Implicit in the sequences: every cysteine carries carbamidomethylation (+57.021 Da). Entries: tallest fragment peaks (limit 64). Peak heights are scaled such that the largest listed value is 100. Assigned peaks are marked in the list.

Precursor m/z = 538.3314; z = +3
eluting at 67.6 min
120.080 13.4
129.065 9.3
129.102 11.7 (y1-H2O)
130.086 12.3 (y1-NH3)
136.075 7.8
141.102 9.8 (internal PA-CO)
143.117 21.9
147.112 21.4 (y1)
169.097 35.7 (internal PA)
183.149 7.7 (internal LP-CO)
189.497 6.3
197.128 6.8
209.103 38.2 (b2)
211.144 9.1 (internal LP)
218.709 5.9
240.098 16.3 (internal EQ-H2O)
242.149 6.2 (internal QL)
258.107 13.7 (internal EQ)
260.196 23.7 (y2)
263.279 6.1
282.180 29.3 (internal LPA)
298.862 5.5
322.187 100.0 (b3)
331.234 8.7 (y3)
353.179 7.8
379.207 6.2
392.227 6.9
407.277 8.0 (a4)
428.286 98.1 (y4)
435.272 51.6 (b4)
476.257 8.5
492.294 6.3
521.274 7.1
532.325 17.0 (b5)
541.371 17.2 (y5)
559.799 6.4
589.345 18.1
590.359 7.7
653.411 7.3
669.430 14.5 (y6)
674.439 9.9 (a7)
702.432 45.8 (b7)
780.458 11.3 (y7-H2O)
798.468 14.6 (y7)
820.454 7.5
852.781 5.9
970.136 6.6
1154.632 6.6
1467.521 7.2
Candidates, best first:
- AHLLPLGIEQLPALK: 99%
Mods: none
Chemical formula: C76H129N19O19
Mass error: +0.7 ppm
Matched intensity: 76%
Bond coverage: 12 of 14
From protein: tRNA U34 carboxymethyltransferase (cmoB, Q8XCH5)
Neutral mass: 1611.972 Da
Residues the ladder does not order: A1-H2, L6-G7

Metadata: Species of origin: Escherichia coli. The protease here was trypsin. Measured on Q Exactive (HCD).